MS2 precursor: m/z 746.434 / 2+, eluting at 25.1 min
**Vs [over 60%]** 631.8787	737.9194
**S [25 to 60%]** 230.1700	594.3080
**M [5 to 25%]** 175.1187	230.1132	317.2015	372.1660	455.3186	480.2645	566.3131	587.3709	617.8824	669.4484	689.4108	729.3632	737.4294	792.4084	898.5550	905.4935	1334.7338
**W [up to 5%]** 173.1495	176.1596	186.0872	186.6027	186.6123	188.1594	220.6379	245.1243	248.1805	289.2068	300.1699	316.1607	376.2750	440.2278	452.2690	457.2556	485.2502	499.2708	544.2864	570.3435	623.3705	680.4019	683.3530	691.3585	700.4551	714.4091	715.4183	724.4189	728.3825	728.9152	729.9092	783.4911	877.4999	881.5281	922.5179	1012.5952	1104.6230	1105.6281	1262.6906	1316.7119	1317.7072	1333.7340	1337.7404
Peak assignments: y2 +PN = 230.1132; y3 +K[TMT6plex] = 587.3709; y4 +I = 700.4551; y6 +PT = 898.5550; y7 +N = 1012.5952; b1 +[TMT6plex]-S = 317.2015; b2 +Y = 480.2645; b3 +N = 594.3080; b4 +P = 691.3585; b5 +T = 792.4084; b6 +I = 905.4935; b7++ +K[TMT6plex] = 631.8787; b8++ +P = 680.4019; y3-NH3 = 570.3435; y5-H2O = 783.4911; y6-NH3 = 881.5281; b7-NH3++ = 623.3705; a1 = 289.2068; a2 = 452.2690; a3 = 566.3131; a6 = 877.4999; p-H2O++ = 737.4294; p-NH3++ = 737.9194; int. K[TMT6plex]P = 455.3186; int. PTIK[TMT6plex] = 669.4484; whole tag = 230.1700
Leading candidate: [TMT6plex]-SYNPTIK[TMT6plex]PN 99%
Modified residues: a TMT 6/10/11-plex tag on the N-terminus and a TMT 6/10/11-plex tag on K7
Theoretical neutral mass: 1490.8499 Da
Bonds covered: 8 of 8
Order not fixed by the main ion series: none

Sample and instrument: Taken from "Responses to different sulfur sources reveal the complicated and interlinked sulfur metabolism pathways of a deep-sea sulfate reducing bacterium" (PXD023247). The origin of the sample is Oceanidesulfovibrio marinus. Sample details: run type: fraction series; strain: CS1; material: cells. Cleavage enzyme: trypsin. These are HCD spectra acquired on Q Exactive Plus.